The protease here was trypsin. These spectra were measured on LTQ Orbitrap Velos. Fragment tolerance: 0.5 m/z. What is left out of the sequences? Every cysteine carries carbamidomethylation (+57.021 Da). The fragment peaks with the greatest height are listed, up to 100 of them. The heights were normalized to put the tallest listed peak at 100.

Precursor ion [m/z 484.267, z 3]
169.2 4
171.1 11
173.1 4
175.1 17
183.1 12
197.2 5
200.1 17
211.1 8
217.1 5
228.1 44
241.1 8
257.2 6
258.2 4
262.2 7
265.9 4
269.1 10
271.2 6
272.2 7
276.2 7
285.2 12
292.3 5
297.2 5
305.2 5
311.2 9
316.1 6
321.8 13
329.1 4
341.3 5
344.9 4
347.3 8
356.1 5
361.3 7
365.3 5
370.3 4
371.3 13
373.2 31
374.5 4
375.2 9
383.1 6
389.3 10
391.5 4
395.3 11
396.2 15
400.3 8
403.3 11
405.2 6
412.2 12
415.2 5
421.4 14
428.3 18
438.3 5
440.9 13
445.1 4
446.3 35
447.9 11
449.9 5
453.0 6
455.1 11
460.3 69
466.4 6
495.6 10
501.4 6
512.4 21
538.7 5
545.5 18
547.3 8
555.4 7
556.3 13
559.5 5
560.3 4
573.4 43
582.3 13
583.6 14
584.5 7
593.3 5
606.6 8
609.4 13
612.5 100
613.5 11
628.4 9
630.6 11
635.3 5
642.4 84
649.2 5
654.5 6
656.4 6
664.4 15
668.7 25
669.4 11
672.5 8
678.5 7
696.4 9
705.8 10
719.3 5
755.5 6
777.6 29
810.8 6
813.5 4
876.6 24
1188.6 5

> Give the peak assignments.
262.2  y2 +DK
446.3  y4 +LA
545.5  y5 +V
642.4  y6 +P
321.8  y6++
755.5  y7 +I
512.4  y9++ +MH
612.5  y11++ +GE(me)
228.1  b3 +GGL
285.2  b4 +G
696.4  b7 +E(me)MH
405.2  b8++ +I
316.1  y3-NH3
396.2  b8-H2O++
200.1  a3
257.2  a4
400.3  a5
428.3  b5 or y4-H2O

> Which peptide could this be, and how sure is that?
GGLGE(me)MHIPVLADK (prob. 85%)